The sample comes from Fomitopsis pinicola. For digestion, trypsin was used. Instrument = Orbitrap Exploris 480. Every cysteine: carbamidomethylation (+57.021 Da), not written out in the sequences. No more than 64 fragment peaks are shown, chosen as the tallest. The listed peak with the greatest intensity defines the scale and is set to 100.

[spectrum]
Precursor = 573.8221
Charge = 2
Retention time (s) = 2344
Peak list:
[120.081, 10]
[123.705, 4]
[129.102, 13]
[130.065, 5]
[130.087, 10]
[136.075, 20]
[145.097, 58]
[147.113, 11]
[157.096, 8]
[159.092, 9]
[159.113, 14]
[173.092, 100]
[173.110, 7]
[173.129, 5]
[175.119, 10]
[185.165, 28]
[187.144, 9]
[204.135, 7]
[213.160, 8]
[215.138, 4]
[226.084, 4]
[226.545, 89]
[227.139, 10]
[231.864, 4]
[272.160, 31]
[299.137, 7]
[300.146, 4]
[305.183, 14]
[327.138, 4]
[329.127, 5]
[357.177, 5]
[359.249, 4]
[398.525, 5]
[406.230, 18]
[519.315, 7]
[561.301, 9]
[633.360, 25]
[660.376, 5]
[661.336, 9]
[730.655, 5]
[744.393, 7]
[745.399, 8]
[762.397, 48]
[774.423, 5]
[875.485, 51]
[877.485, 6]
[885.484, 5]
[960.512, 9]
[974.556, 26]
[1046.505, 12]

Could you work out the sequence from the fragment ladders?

The 2+ precursor ion, m/z 573.8221, has neutral mass 1145.630 Da.

The y ions, taken from the C-terminus, build up from water plus a proton (19.018):
y1 147.113: +128.095 = K
y2 204.135: +57.022 = G
y3 305.183: +101.048 = T
y4 406.230: +101.047 = T
y5 519.315: +113.085 = L/I
y6 633.360: +114.045 = N
y7 762.397: +129.037 = E
y8 875.485: +113.088 = L/I
y9 974.556: +99.071 = V
From the last y ion up to MH+: 172.08 = a gap (could be A + T, in either order)

Here is the b series, read from the N-terminus and starting from a proton (1.007):
b2 173.092: +172.085 = a gap (could be A + T, in either order)
b3 272.160: +99.068 = V

These singly charged ions give only part of the sequence: <gap 172.085>VLENLTTGK. I and L are not distinguished.

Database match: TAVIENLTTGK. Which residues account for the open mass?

Gap 172.085 -> TA (172.085)
Peptide mass: 1145.629 Da (calculated).

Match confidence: 99%
Assignments: [(147.113, "y1"), (204.135, "y2"), (305.183, "y3"), (406.230, "y4"), (519.315, "y5"), (633.360, "y6"), (762.397, "y7"), (875.485, "y8"), (974.556, "y9"), (173.092, "b2"), (272.160, "b3"), (129.102, "y1-H2O"), (130.087, "y1-NH3"), (744.393, "y7-H2O"), (145.097, "a2"), (185.165, "int(VI-CO)"), (187.144, "int(LT-CO)"), (213.160, "int(VI)"), (215.138, "int(LT)"), (357.177, "int(IEN)")]